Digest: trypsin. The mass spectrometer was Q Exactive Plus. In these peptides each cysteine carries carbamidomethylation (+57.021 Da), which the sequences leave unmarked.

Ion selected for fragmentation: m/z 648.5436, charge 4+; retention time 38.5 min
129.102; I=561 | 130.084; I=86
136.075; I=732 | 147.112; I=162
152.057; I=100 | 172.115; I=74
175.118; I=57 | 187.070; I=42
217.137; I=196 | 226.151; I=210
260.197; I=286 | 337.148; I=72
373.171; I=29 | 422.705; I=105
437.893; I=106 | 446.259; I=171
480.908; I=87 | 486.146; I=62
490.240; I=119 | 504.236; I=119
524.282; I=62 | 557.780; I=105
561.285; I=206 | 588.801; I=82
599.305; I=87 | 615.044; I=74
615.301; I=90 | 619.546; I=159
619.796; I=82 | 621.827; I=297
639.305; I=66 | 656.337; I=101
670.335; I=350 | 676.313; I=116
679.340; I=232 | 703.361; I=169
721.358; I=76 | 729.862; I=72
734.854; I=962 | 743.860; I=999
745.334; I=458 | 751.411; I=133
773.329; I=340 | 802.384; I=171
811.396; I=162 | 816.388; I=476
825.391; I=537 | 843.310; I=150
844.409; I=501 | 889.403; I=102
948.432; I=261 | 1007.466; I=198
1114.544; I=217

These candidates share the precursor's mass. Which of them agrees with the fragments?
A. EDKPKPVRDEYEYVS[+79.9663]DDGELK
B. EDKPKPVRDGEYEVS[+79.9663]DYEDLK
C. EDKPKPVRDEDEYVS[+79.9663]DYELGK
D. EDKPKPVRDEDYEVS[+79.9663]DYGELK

Option A. Counting the matched b and y ions gives 10 for A, 3 for B, 3 for C and 4 for D.

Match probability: 99%
Ions assigned: y_1-H2O+ at 129.102, y_1-NH3+ at 130.084, Y immonium at 136.075, y_1+ at 147.112, internal GE at 187.070, y_2+ at 260.197, b_3+ at 373.171, y_8-H3PO4++ at 422.705, y_4+ at 446.259, y_9-H3PO4++ at 504.236, b_9-H2O++ at 524.282, y_5+ at 561.285, b_10-H2O++ at 588.801, b_11-H2O++ at 670.335, y_6+ at 676.313, b_11++ at 679.340, b_12-H2O++ at 734.854, b_12++ at 743.860, y_7-H3PO4+ at 745.334, b_13-H2O++ at 816.388, b_13++ at 825.391, y_7+ at 843.310, y_8-H3PO4+ at 844.409, y_16-H3PO4++ at 948.432, y_9-H3PO4+ at 1007.466